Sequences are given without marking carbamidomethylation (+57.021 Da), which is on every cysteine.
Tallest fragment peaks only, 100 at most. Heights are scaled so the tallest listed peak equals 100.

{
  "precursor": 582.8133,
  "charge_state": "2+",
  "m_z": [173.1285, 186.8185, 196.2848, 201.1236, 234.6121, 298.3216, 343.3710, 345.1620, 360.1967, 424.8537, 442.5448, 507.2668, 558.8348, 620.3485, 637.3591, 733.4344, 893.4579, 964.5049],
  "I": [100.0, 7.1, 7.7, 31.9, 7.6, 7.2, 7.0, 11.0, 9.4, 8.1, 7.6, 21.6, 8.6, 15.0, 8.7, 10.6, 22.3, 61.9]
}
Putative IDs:
1. SIACLLFGGAR [0.99]
Modified residues: only the fixed ones; Molecular formula: C51H85N15O14S; Error: -0.1 ppm; Share of listed intensity explained: 77%; Bond coverage: 6 of 10; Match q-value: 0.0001; Source protein: DNA replication licensing factor mcm-5 (mcm-5, Q21902); Neutral mass: 1163.612 Da; Order not shown by the fragments: S1-I2, G8-R11
Fragment annotation:
mz,ion
360.1967,y(4)
507.2668,y(5)
620.3485,y(6)
733.4344,y(7)
893.4579,y(8)
964.5049,y(9)
201.1236,b(2)
173.1285,a(2)

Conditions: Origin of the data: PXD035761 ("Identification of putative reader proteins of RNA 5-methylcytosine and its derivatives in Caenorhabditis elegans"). Species of origin: Caenorhabditis elegans. Recorded for this sample: material: whole worm lysate, RNA bait pulldown; time: gravid adult; medium: NGM plates with E. coli HB101. Enzyme: trypsin. Mass spectrometer: Q Exactive. Fragments with a clear isotope pattern were recalculated as singly charged ions.